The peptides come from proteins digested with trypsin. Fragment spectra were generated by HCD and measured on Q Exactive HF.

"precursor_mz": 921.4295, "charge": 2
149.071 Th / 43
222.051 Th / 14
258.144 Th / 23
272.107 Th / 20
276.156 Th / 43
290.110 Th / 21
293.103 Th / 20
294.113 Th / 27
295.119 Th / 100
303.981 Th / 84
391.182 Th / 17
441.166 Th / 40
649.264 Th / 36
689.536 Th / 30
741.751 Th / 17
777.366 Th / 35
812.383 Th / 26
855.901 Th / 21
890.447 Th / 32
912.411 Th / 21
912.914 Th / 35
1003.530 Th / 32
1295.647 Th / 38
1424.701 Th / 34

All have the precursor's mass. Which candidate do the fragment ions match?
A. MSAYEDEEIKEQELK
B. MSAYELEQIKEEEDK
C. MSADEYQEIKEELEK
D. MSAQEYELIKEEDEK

The answer is D.

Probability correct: 0.99
Interpreted peaks: {"258.14": "y2-H2O", "272.11": "b3-H2O", "276.16": "y2", "391.18": "y3", "649.26": "y5", "777.37": "y6", "812.38": "y13++", "855.90": "y14++", "890.45": "y7", "912.41": "precursor-H2O++", "912.91": "precursor-NH3++", "1003.53": "y8", "1295.65": "y10", "1424.70": "y11"}